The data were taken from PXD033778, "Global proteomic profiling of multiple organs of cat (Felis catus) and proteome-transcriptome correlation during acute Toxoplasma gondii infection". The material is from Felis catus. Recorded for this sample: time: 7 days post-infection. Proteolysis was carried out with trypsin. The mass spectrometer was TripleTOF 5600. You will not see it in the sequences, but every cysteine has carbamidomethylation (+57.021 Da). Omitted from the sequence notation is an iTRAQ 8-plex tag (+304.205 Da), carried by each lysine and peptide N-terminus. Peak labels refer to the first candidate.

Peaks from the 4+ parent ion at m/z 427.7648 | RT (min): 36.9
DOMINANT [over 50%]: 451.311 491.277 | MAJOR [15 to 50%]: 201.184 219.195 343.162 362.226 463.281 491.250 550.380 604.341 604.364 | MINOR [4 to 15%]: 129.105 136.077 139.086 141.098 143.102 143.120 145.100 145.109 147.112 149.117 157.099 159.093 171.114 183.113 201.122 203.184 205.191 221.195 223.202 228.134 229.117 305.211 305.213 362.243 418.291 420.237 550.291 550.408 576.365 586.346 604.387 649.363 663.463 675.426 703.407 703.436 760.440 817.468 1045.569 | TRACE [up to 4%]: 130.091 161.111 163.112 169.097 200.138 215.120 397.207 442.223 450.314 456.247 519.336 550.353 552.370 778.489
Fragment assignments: 451.311 y1, 550.380 y2, 663.463 y3, 778.489 y4, 362.226 b1, 491.277 b2, 604.364 b3, 760.440 b5, 817.468 b6, 1045.569 b8, 586.346 b3-H2O, 463.281 a2, 576.365 a3, 201.122 int(LD-CO), 228.134 int(GGL), 229.117 int(LD), 305.211 whole tag
Hits:
1. GELVGGLDIVK (confidence 0.99)
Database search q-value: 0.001
Organism: Felis catus